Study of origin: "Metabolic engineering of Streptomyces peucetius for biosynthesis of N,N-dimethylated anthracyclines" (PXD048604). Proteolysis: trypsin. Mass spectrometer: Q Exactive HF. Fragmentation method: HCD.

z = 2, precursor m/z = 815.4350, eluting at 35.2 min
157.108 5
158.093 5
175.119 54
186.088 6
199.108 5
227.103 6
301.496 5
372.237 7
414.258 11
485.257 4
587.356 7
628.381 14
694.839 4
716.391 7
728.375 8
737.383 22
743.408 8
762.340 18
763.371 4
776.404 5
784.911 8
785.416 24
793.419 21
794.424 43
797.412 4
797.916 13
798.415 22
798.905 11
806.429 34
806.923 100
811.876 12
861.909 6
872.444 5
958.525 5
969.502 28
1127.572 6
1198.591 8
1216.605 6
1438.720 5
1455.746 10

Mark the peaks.
mz,ion
175.12,y1 +R
587.36,y5
716.39,y6 +E
958.53,y8 +LE
1216.61,y10 +EE
737.38,y12++ +TR
414.26,b3 +RTR
1455.75,b12
728.38,b12++
157.11,y1-H2O
158.09,y1-NH3
1198.59,y10-H2O
1438.72,b12-NH3
806.43,precursor-H2O++
806.92,precursor-NH3++

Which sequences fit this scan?
#1 RTREELEEVLAER: 99%

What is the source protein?
RNA polymerase-binding protein RbpA (rbpA, A0ABY6I4U8), residues 90 to 102.

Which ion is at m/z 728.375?
The peak at m/z 728.375 is the ion b12++, which here means the first 12 residues (RTREELEEVLAE), charge 2+.

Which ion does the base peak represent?
m/z 806.923 is labelled precursor-NH3++, which refers to the whole peptide after loss of ammonia.

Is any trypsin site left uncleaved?
Yes: after R1 and R3 (2 in all).